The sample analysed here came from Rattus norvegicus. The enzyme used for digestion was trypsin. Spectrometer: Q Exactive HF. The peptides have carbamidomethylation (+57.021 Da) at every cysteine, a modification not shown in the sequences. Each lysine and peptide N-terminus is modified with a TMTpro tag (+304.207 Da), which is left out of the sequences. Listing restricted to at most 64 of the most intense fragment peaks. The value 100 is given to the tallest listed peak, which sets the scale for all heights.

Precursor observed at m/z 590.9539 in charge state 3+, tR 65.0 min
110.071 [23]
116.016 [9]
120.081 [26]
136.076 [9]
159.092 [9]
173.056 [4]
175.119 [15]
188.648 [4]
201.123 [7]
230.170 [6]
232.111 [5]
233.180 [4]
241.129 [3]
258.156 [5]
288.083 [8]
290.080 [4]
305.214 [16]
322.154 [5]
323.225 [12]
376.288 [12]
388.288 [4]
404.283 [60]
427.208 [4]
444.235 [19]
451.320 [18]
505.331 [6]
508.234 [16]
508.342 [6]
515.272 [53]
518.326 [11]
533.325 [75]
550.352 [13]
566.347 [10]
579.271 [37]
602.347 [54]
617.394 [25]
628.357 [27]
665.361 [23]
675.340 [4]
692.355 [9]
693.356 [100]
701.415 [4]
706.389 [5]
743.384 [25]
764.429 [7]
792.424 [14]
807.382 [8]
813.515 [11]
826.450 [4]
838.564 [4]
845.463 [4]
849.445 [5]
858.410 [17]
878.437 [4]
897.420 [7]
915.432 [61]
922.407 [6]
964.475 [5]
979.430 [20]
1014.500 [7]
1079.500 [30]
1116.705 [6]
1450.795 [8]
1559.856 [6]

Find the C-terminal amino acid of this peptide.
R, that is, arginine.

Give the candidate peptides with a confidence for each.
VECVGDDIAWM[Oxidation]R
Assignment confidence: 0.99

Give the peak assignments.
159.092: imm(W) | 173.056: int(GD) | 175.119: y1 | 258.156: y2-64 | 288.083: int(GDD) | 290.080: int(EC) | 305.214: cleaved tag | 322.154: y2 | 376.288: a1 | 404.283: b1 | 444.235: y3-64 | 505.331: a2 | 508.234: y3 | 515.272: y4-64 | 533.325: b2 | 579.271: y4 | 628.357: y5-64 | 665.361: a3 | 675.340: b3-18 | 692.355: y5 | 693.356: b3 | 743.384: y6-64 | 764.429: a4 | 792.424: b4 | 807.382: y6 | 849.445: b5 | 858.410: y7-64 | 915.432: y8-64 | 922.407: y7 | 964.475: b6 | 979.430: y8 | 1014.500: y9-64 | 1079.500: b7

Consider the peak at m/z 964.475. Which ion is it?
Identity of m/z 964.475: b6 - the first 6 residues (VECVGD), charge 1+.

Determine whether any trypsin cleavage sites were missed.
No missed sites.